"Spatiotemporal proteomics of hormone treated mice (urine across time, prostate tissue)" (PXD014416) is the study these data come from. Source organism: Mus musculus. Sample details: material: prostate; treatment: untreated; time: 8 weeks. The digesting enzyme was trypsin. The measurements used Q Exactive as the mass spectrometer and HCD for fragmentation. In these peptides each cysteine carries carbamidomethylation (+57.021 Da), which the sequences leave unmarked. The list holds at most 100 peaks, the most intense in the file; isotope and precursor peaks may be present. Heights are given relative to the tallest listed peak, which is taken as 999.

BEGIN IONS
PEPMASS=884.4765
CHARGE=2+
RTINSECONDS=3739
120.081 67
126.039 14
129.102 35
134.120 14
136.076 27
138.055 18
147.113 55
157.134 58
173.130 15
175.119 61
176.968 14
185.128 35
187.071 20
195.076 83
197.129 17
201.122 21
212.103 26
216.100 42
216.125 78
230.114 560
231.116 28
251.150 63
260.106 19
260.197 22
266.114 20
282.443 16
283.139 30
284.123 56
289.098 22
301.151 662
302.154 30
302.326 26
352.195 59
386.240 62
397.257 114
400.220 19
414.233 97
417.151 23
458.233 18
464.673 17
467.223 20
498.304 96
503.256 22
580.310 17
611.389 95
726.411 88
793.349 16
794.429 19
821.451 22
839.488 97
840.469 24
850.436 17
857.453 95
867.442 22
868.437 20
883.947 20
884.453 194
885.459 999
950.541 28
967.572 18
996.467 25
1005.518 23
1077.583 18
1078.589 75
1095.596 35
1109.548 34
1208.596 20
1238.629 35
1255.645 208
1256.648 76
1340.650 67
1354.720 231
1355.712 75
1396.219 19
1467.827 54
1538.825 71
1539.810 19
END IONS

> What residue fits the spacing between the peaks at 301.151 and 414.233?
The gap amounts to 113.082; the matching residue is leucine or isoleucine (L/I) at residue mass 113.084.

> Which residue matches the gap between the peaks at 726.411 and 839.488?
The separation is 113.077, consistent with leucine or isoleucine (L/I) at residue mass 113.084.

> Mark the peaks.
y1: 147.113
y2: 260.197
y3: 397.257
y4: 498.304
y5: 611.389
y6: 726.411
y7: 839.488
y8: 967.572
y9: 1095.596
y10: 1255.645
y11: 1354.720
y13: 1538.825
b2: 230.114
b3: 301.151
b4: 414.233
y1-H2O: 129.102
y8-NH3: 950.541
y9-NH3: 1078.589
y10-NH3: 1238.629
b2-H2O: 212.103
b3-H2O: 283.139
b3-NH3: 284.123
a4: 386.240
internal AI-CO: 157.134
internal AI: 185.128
internal HL: 251.150
internal VC: 260.106
internal CQ: 289.098
internal LTH: 352.195
internal DLTH: 467.223
b2 iso1: 231.116
b3 iso1: 302.154
y10 iso1: 1256.648

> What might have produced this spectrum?
TQAIVCQQLDLTHLK [0.99]

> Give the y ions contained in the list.
y1, y2, y3, y4, y5, y6, y7, y8, y9, y10, y11 and y13.

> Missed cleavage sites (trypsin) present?
None were missed.

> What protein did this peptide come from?
ATP-binding cassette sub-family E member 1 (Abce1, P61222), residues 196 to 210.

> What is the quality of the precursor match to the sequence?
The calculated m/z equals 884.4747; accordingly, the error equals +2.0 ppm.